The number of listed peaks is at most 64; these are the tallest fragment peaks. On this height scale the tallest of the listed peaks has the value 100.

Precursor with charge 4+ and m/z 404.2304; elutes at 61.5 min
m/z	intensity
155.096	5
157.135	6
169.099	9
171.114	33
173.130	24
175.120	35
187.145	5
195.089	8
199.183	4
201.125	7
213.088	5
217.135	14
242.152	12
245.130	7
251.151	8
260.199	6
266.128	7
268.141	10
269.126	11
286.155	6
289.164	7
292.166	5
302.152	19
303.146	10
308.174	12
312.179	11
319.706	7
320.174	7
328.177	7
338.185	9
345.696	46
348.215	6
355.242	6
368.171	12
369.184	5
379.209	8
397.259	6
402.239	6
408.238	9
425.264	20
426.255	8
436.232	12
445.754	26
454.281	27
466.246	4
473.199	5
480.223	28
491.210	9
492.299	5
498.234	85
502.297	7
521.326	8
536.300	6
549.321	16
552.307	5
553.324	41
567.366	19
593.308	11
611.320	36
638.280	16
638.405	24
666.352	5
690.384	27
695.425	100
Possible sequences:
1. ERPDLLSLHQLHR - confident
Modifications: none; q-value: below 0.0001; Precursor neutral mass: 1612.892 Da; Residues whose order the peaks leave open: E1-R2, P3-D4
Annotation: 498.234 b4; 345.696 y5++; 553.324 y4; 611.320 b5; 175.120 y1; 480.223 b4-H2O; 690.384 y5; 445.754 y7++; 173.130 int(LS-CO); 425.264 y3; 242.152 int(QL); 312.179 y2; 593.308 b5-H2O; 269.126 b2-NH3; 268.141 b2-H2O; 338.185 int(SLH); 408.238 y3-NH3; 379.209 int(LHQ); 251.151 int(LH); 502.297 y8++; 320.174 int(SLH-H2O); 266.128 int(HQ); 201.125 int(LS); 402.239 y6++; 286.155 b2; 536.300 y4-NH3; 213.088 int(PD); 492.299 int(LHQL); 466.246 int(SLHQ)

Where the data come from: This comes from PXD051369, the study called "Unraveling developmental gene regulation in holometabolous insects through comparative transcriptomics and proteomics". Organism of origin: Bombyx mori. The sample: material: whole animal; time: egg, freshly laid (white); stage: egg. Enzyme: trypsin. Measured on Orbitrap Exploris 480 (HCD).